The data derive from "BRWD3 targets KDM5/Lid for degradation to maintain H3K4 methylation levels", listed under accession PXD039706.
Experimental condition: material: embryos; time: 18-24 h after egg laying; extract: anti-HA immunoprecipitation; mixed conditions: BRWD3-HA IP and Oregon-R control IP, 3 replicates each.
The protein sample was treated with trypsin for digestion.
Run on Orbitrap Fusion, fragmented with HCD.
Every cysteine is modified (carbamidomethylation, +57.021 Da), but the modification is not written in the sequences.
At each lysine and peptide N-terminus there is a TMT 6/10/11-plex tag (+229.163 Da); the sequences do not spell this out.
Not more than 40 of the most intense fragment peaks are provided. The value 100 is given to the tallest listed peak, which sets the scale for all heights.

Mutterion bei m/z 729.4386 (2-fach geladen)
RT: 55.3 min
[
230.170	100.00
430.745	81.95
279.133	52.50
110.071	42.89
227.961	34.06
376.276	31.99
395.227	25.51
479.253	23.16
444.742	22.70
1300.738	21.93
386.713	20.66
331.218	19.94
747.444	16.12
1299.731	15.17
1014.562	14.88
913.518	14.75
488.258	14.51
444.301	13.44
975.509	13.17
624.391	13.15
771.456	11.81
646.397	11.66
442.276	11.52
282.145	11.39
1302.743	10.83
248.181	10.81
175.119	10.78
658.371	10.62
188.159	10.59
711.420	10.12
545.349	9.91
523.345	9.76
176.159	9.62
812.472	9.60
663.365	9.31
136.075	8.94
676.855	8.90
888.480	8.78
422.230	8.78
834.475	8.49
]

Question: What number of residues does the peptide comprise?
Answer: 9 residues in total.

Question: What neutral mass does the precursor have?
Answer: By the relation M = (m/z − 1.00728) × 2, M is 1456.863 Da.

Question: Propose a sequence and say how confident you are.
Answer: TLTTTSTFK (0.90)

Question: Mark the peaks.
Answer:
376.276,y1
523.345,y2
624.391,y3
711.420,y4
812.472,y5
913.518,y6
1014.562,y7
331.218,b1
444.301,b2
545.349,b3
646.397,b4
747.444,b5
834.475,b6
230.170,tag ion

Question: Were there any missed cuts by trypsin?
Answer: Zero missed sites.

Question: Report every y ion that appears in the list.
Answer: y1, y2, y3, y4, y5, y6 and y7.

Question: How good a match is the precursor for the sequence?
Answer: Referenced to the computed m/z of 729.4344, the error is +5.7 ppm.